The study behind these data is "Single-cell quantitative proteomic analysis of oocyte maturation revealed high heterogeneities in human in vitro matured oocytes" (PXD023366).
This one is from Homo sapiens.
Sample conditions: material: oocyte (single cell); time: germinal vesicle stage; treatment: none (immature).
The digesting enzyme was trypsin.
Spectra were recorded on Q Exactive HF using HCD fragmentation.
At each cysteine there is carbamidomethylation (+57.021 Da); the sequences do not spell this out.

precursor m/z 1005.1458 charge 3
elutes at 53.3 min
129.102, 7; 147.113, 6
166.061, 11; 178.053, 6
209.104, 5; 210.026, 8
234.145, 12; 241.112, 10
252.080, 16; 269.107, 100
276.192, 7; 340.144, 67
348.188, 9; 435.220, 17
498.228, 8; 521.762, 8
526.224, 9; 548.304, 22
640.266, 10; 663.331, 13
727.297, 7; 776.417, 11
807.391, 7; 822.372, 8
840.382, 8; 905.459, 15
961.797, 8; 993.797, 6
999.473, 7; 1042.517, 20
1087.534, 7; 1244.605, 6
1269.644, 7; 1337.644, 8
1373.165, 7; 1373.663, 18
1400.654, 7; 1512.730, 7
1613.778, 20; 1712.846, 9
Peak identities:
147.113  y1
234.145  y2
348.188  y3
435.220  y4
548.304  y5
663.331  y6
776.417  y7
905.459  y8
1042.517  y9
521.762  y9++
1269.644  y11
1512.730  y13
1613.778  y14
807.391  y14++
1712.846  y15
1087.534  y19++
1244.605  y22++
1337.644  y23++
1373.165  y24++
269.107  b2
340.144  b3
526.224  b4
640.266  b5
727.297  b6
840.382  b7
1400.654  b12
129.102  y1-H2O
822.372  b7-H2O
241.112  a2
498.228  a4
999.473  parent-NH3+++
209.104  int(HA)
1373.663  y24++ iso1
First choice: MHAWNSICSTLVTNENLHELDLSNSK, 0.99
Modifications: only the fixed ones
Molecular formula: C127H201N37O44S2
Error: +2.9 ppm
Share of listed intensity explained: 89%
From protein: NACHT, LRR and PYD domains-containing protein 13 (NLRP13, Q86W25)
Location: 712-737